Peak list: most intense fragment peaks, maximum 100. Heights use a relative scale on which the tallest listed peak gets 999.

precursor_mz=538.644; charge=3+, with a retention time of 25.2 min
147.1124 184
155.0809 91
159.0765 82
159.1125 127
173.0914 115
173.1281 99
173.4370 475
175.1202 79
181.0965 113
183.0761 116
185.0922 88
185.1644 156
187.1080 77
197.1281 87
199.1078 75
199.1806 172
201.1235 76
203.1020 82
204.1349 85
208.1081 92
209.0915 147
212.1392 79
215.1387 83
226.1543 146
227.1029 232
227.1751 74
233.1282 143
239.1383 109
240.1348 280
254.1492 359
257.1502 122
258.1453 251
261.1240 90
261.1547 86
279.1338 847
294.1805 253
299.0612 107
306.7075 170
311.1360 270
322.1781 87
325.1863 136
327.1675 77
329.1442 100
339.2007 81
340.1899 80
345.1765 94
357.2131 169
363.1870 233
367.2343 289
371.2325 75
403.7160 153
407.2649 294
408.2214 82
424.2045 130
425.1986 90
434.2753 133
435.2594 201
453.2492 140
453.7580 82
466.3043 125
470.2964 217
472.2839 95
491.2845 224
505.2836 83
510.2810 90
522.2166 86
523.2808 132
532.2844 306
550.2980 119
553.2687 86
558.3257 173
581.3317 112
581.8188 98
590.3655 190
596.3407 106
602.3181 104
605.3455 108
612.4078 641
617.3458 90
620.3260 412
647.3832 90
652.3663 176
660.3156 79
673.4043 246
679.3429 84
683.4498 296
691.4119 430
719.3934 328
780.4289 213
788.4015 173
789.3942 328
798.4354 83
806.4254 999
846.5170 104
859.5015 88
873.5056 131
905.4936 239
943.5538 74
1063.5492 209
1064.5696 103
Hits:
1. QPILVGTVSVEKSEK	secure
PTMs: none; Chemical formula: C71H124N18O24; Theoretical neutral mass: 1612.9036 Da; Explained intensity: 34%; Cleavages seen: 10 of 14; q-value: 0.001; Observed mass: 1612.910 Da; Order not shown by the fragments: Q1-I3, G6-T7, S13-E14
Identified fragments: 147.11 [y1]; 363.19 [y3]; 491.28 [y4]; 620.33 [y5]; 719.39 [y6]; 806.43 [y7]; 403.72 [y7++]; 905.49 [y8]; 453.25 [y8++]; 532.28 [y10++]; 581.82 [y11++]; 339.20 [b3]; 258.15 [y2-H2O]; 345.18 [y3-H2O]; 173.09 [y3-H2O++]; 602.32 [y5-H2O]; 789.39 [y7-NH3]; 523.28 [y10-H2O++]; 208.11 [b2-H2O]; 209.09 [b2-NH3]; 322.18 [b3-NH3]; 434.28 [b4-H2O]; 435.26 [b4-NH3]; 590.37 [b6-H2O]; 691.41 [b7-H2O]; 357.21 [VEK internal]

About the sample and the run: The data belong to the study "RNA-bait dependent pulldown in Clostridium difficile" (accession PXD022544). Organism of origin: Clostridioides difficile 630. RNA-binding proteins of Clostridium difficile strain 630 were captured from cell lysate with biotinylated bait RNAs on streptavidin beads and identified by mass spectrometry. Experimental condition: strain: 630; material: cell lysate; extract: RNA-bait pull-down eluate (streptavidin beads). Proteolytic enzyme: trypsin. Mass spectrometer Orbitrap Fusion, fragmentation HCD.